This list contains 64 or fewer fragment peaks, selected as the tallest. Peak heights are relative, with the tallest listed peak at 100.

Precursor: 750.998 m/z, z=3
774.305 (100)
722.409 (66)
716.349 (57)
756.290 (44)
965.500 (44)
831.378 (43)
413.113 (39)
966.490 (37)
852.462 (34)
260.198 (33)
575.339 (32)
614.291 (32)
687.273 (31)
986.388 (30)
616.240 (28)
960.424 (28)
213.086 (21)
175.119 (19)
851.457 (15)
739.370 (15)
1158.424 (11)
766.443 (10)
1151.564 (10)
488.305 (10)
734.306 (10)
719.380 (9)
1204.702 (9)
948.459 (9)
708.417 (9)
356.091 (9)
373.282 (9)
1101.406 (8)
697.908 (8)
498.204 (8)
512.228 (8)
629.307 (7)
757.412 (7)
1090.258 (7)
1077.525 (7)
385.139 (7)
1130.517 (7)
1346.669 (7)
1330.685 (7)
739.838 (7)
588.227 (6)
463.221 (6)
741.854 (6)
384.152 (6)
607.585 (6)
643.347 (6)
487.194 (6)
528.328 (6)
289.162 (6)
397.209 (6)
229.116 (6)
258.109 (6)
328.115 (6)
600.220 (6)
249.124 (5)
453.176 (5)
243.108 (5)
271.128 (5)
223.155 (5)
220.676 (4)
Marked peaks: {"y2 +IK": 260.20, "y3 +I": 373.28, "y4 +D": 488.31, "y5 +S": 575.34, "y6 +F": 722.41, "y7 +E": 851.46, "y8 +N": 965.50, "b4": 487.19, "b5 +E": 616.24, "b6 +A": 687.27, "b7 +S": 774.31, "b9 +PD": 986.39, "b10 +N(deam)": 1101.41, "b11 +G": 1158.42, "y8-NH3": 948.46, "b7-H2O": 756.29, "internal-PD": 213.09, "internal-DI": 229.12, "internal-QN": 243.11, "internal-PDN(deam)": 328.12, "internal-GEHE": 453.18, "internal-FSDI": 463.22}
Shortlist:
#1 YGEHEASPDN(deam)GQNEFSDIIK (confidence 0.75)
#2 YGEHEASPDNGQ(deam)NEFSDIIK (confidence 0.10)
#3 YGEHEASPDNGQN(deam)EFSDIIK (confidence 0.10)
Too few site-determining ions to place the modification firmly.
Source protein: Utrophin (UTRN, P46939) | Measured neutral mass: 2249.972 Da

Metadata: The analysed material came from Homo sapiens. Recorded for this sample: run type: fraction series; strain: Hep3B; material: cells; health: hepatocellular carcinoma; method: Q Exactive, data-dependent LC-MS/MS; fraction: fraction 18. Fragmentation was carried out by HCD.